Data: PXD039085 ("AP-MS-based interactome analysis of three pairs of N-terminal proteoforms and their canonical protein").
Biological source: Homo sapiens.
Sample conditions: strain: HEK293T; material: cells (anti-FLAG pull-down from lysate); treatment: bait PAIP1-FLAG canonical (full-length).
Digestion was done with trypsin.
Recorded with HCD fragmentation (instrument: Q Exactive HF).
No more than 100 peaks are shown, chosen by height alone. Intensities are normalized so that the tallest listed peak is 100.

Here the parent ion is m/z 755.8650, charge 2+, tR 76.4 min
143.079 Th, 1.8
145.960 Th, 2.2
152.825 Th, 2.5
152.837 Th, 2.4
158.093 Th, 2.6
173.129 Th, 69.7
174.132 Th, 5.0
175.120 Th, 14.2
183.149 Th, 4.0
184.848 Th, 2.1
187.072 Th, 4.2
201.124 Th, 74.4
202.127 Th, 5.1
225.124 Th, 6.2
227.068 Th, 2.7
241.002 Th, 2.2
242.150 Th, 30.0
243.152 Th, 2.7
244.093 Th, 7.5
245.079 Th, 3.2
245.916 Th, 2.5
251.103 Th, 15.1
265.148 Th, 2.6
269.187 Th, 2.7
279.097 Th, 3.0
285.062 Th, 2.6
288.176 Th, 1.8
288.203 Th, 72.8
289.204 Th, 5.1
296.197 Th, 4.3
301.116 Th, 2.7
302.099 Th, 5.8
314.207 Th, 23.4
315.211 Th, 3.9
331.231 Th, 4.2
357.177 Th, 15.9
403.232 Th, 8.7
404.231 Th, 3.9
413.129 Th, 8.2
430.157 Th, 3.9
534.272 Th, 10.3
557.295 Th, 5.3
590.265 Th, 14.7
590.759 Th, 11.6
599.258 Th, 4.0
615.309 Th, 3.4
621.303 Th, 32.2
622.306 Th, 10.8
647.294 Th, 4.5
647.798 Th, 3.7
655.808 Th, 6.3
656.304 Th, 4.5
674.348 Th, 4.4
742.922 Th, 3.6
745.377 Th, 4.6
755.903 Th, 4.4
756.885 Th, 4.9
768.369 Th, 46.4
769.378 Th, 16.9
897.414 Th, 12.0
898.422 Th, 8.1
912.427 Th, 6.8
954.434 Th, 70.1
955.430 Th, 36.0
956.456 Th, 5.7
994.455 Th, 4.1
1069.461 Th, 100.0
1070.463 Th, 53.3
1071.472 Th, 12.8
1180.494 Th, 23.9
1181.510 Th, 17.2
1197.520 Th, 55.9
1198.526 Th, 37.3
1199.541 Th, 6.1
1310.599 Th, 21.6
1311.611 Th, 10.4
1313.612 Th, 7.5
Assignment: SLLQDGEFSMDLR
Probability correct: 0.99
Molecular formula: C64H103N17O23S; Theoretical neutral mass: 1509.7133 Da; Error: +1.4 ppm; Intensity explained: 87%; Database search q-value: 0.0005; Species: Homo sapiens; Observed mass: 1509.715 Da; Order not fixed by the main ion series: S1-L2
Fragment assignments: 175.120 (y1); 288.203 (y2); 403.232 (y3); 534.272 (y4); 621.303 (y5); 768.369 (y6); 897.414 (y7); 954.434 (y8); 1069.461 (y9); 1197.520 (y10); 599.258 (y10++); 1310.599 (y11); 655.808 (y11++); 201.124 (b2); 314.207 (b3); 557.295 (b5); 158.093 (y1-NH3); 1180.494 (y10-NH3); 590.265 (y10-H2O++); 590.759 (y10-NH3++); 647.294 (y11-NH3++); 296.197 (b3-H2O); 173.129 (a2); 187.072 (GE internal); 242.150 (LQ internal); 244.093 (QD internal); 301.116 (QDG internal); 302.099 (DGE internal); 357.177 (LQD internal); 430.157 (QDGE internal); 174.132 (a2 13C); 202.127 (b2 13C); 243.152 (LQ internal 13C); 289.204 (y2 13C); 315.211 (b3 13C); 622.306 (y5 13C); 647.798 (y11-NH3++ 13C); 656.304 (y11++ 13C); 769.378 (y6 13C); 898.422 (y7 13C); 955.430 (y8 13C); 1070.463 (y9 13C); 1071.472 (y9 13C2); 1198.526 (y10 13C); 1311.611 (y11 13C)